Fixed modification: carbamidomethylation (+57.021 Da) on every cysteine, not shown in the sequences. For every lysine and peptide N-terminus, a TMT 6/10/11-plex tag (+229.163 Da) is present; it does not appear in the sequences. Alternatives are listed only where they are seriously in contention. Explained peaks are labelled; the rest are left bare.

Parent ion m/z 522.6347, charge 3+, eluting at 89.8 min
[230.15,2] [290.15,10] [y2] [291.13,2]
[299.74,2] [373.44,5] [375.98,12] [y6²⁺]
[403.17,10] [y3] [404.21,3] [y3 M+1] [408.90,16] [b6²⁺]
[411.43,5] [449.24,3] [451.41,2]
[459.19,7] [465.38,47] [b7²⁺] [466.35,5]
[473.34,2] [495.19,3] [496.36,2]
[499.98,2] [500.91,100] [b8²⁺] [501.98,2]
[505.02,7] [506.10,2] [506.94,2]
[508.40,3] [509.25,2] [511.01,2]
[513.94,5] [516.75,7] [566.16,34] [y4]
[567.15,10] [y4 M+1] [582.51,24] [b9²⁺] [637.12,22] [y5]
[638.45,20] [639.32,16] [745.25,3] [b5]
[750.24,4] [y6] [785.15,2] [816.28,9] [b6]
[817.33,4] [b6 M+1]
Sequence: ALSPFAIAYLDR
Reliability: very strong
Modifications: only the fixed ones
Elemental formula: C71[13C]4H117N16[15N]O19
Bond coverage: 6 of 11
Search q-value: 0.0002
Measured neutral mass: 1564.882 Da
Residues whose order the peaks leave open: A1-F5, D11-R12

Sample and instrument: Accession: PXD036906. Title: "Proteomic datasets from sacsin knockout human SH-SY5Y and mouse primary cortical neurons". Sampled organism(s): Mus musculus. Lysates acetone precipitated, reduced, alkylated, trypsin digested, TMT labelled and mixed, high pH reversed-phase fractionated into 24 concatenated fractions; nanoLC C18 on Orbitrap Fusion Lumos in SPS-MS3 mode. The digestion used trypsin. Peptides were fragmented with CID. Fragment masses are of low resolution, good to about 0.5 m/z.